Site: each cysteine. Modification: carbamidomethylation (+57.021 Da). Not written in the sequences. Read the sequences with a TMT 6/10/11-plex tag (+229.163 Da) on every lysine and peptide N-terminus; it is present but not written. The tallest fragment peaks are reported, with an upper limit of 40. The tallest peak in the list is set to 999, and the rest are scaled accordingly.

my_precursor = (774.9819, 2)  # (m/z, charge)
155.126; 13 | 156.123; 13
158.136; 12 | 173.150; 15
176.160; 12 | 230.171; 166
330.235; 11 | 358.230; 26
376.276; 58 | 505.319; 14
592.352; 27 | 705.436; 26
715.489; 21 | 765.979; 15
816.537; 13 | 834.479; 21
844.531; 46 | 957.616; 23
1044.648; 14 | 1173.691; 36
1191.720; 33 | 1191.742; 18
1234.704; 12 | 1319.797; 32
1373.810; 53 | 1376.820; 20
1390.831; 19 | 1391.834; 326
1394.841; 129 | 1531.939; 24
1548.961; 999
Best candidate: QKELSEK
P(correct): 0.99
Theoretical neutral mass: 1547.9491 Da | Error: +0.1 ppm | Intensity explained: 68% | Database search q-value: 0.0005 | Neutral mass: 1547.949 Da | Stretches of unproven order: none
Matched peaks:
230.171  whole tag
330.235  a1
358.230  b1
376.276  y1
505.319  y2
592.352  y3
705.436  y4
715.489  b2
765.979  prec-H2O^2
816.537  a3
834.479  y5
844.531  b3
957.616  b4
1044.648  b5
1173.691  b6
1191.742  y6
1548.961  prec

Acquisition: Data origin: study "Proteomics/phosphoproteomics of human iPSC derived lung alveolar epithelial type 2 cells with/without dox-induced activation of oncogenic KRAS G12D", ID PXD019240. The sample was sourced from Homo sapiens. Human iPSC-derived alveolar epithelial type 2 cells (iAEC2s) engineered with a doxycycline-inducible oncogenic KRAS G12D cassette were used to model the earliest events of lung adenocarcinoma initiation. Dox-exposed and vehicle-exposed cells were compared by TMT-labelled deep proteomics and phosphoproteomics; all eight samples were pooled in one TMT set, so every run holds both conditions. Sample details: strain: iPSC line with NKX2-1 GFP and SFTPC tdTomato reporters; material: iPSC-derived alveolar epithelial type 2 cells; genotype: doxycycline-inducible KRAS G12D in AAVS1; extract: whole proteome; tmt mix: doxycycline vs vehicle. Protease: trypsin. Measured on Q Exactive HF-X. Note that fragments of known charge are reported as if singly charged.